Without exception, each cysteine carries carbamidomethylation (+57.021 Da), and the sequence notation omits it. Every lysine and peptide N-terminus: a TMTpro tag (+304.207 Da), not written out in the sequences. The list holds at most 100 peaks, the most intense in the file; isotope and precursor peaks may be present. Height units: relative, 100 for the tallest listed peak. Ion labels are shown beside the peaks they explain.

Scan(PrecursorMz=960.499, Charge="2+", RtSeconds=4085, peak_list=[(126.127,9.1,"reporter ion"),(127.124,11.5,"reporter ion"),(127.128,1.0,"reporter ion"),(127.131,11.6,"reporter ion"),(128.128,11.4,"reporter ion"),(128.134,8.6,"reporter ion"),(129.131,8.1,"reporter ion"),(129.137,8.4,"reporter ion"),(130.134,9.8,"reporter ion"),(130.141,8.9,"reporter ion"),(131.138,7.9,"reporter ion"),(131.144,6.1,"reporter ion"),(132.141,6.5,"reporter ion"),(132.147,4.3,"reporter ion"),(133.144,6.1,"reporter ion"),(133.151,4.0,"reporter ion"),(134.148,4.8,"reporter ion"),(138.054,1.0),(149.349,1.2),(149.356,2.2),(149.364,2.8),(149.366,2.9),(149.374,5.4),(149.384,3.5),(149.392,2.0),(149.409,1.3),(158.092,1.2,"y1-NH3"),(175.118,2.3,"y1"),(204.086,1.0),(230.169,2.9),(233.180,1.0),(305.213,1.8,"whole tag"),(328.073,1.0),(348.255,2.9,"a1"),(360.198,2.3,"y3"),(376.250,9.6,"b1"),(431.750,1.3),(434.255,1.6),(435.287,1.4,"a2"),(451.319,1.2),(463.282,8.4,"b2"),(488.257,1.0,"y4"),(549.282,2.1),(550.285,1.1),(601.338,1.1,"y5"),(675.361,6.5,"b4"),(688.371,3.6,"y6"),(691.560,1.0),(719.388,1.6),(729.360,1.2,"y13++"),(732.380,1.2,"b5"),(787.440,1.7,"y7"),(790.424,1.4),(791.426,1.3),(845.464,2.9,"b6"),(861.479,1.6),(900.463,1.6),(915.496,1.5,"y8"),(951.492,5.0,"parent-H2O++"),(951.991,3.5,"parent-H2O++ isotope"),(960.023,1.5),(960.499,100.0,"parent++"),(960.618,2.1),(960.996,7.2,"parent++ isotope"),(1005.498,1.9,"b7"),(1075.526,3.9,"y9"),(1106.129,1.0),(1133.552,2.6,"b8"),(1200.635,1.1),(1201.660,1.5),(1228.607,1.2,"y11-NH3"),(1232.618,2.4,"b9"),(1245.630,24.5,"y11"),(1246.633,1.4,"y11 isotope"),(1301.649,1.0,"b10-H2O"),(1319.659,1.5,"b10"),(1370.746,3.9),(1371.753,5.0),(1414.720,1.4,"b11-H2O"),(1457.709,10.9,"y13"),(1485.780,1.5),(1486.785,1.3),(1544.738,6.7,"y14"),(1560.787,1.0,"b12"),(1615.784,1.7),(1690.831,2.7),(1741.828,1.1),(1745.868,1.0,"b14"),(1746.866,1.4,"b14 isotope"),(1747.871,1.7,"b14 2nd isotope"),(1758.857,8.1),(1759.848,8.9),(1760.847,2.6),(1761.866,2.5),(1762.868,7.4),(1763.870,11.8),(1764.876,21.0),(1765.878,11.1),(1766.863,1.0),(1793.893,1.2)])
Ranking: {"ASPDGLCQVSLQQGR": "99%"}
Elemental formula: C73[13C]7H135N23[15N]2O27S
Bond coverage: 12 of 14
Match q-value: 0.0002
From protein: Laminin subunit alpha-5 (LAMA5, O15230)
Position in protein: 3166-3180
Protein's organism: Homo sapiens

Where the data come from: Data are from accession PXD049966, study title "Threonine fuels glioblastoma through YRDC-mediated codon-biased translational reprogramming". Sampled organism(s): Homo sapiens. Recorded for this sample: strain: GSC456; material: glioblastoma stem cells; health: glioblastoma; fraction: 04. Protease: trypsin. Data were collected with HCD fragmentation on Orbitrap Fusion Lumos.